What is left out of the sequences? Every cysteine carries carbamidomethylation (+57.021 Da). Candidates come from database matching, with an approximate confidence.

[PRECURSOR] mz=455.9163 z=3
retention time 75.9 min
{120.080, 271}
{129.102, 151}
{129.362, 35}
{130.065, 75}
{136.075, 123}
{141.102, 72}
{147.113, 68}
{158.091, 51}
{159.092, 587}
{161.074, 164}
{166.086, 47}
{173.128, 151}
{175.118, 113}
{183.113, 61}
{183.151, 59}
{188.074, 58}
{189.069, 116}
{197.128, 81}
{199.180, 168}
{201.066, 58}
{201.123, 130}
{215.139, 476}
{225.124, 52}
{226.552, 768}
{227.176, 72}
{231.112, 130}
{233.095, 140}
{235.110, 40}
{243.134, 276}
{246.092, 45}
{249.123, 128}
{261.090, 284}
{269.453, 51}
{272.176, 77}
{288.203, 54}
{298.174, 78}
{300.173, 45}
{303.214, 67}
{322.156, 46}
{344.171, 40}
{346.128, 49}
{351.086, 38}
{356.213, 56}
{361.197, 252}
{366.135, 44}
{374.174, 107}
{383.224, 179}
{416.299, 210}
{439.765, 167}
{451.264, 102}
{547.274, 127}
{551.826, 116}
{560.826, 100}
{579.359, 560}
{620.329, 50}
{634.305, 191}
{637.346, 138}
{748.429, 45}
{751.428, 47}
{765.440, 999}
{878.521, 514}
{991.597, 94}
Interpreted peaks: 147.113: y1, 303.214: y2, 416.299: y3, 579.359: y4, 765.440: y5, 383.224: y5++, 878.521: y6, 439.765: y6++, 991.597: y7, 560.826: y8++, 246.092: b3, 129.102: y1-H2O, 551.826: y8-H2O++, 374.174: int(MEI), 136.075: imm. Y, 159.092: imm. W
Top candidate: GGMEIIWYLRK (possible) / GGMEIIWYIRK (possible)
The I/L forms fit the peaks equally well.
Observed mass: 1364.727 Da

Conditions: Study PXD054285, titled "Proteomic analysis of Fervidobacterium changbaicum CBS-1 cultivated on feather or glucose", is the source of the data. Species of origin: Fervidobacterium changbaicum. The sample: strain: CBS-1; genome: CP026721. Protease: trypsin. The data come from Orbitrap Exploris 480.